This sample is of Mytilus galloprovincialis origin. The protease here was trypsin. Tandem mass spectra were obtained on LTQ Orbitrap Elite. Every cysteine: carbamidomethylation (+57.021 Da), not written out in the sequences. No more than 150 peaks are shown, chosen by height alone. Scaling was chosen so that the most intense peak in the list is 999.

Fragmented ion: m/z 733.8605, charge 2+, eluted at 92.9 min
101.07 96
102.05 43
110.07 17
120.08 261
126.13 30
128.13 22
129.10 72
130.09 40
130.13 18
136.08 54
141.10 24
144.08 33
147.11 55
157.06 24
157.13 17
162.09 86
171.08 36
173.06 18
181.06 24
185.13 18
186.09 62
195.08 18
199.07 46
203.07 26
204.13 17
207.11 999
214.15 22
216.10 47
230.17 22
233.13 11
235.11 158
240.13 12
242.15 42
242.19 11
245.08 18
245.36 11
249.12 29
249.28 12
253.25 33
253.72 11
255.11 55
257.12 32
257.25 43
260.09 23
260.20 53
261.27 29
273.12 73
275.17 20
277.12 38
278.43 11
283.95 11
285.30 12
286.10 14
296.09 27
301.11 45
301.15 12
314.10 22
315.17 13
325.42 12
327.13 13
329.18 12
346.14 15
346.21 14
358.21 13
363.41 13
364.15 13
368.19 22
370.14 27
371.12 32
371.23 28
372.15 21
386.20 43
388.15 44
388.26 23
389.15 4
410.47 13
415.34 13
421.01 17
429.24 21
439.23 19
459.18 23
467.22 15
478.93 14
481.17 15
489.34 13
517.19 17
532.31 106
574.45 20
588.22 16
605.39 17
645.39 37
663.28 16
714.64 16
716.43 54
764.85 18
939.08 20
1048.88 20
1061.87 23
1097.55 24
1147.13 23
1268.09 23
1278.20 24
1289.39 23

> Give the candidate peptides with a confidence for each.
SFESDGQALGSQIK (99%)

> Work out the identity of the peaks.
147.11 (y1), 260.20 (y2), 388.26 (y3), 532.31 (y5), 645.39 (y6), 716.43 (y7), 235.11 (b2), 364.15 (b3), 129.10 (y1-H2O), 130.09 (y1-NH3), 242.19 (y2-H2O), 371.23 (y3-NH3), 346.14 (b3-H2O), 207.11 (a2), 157.13 (internal AL-CO), 173.06 (internal DG), 185.13 (internal AL), 186.09 (internal GQ), 203.07 (internal SD), 214.15 (internal QI-CO), 216.10 (internal SQ), 242.15 (internal QI), 249.12 (internal FE-CO), 255.11 (internal GSQ-H2O), 257.12 (internal GQA), 260.09 (internal SDG), 273.12 (internal GSQ), 277.12 (internal FE), 301.11 (internal DGQ), 329.18 (internal SQI), 372.15 (internal DGQA), 386.20 (internal LGSQ), 388.15 (internal SDGQ), 101.07 (immonium Q), 102.05 (immonium E), 120.08 (immonium F)

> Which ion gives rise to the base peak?
Assignment for m/z 207.11: a2, i.e. the first 2 residues (SF), charge 1+, minus CO.

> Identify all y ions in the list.
y1, y2, y3, y5, y6 and y7.

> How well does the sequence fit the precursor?
Taking 733.8597 as the calculated m/z, the error equals +1.1 ppm.

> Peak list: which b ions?
b2 and b3.